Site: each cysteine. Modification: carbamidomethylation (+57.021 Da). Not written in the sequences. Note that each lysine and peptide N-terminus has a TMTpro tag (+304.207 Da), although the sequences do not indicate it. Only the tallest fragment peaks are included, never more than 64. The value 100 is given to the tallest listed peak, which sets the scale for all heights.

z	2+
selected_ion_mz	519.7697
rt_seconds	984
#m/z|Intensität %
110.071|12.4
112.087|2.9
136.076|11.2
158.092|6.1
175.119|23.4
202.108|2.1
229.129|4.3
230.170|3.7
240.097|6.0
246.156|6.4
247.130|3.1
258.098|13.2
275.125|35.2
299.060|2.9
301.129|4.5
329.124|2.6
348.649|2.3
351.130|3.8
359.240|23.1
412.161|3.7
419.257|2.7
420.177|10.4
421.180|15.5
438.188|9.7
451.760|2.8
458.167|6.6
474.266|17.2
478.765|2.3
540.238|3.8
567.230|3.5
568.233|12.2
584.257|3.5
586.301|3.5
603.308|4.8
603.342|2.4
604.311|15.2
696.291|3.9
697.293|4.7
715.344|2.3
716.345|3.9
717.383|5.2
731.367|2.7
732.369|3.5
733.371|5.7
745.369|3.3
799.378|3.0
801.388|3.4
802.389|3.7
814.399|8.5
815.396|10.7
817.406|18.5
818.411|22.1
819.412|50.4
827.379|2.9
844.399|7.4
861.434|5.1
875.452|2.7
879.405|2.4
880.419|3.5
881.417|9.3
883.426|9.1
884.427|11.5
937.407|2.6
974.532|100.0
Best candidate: GGPSGGM(ox)R
ID confidence: fairly high
Mods: oxidation on M7
Chemical formula: C35[13C]7H72N12[15N]2O14S
Monoisotopic mass: 1037.5249 Da
Intensity explained: 7%
Backbone bonds with an ion: 4 of 7
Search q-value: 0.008
Species: Mus musculus
Stretches of unproven order: G1-G2, P3-S4
Peak annotations: 112.09 is imm(R-NH3); 158.09 is y1-NH3; 175.12 is y1; 419.26 is b2; 603.34 is b4; 717.38 is b6

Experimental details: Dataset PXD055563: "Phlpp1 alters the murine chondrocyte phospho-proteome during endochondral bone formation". The specimen is from Mus musculus. Experimental condition: material: chondrocytes; extract: total protein (unenriched); fraction: 06. Cleavage enzyme: trypsin. The measurements were made on Orbitrap Fusion Lumos.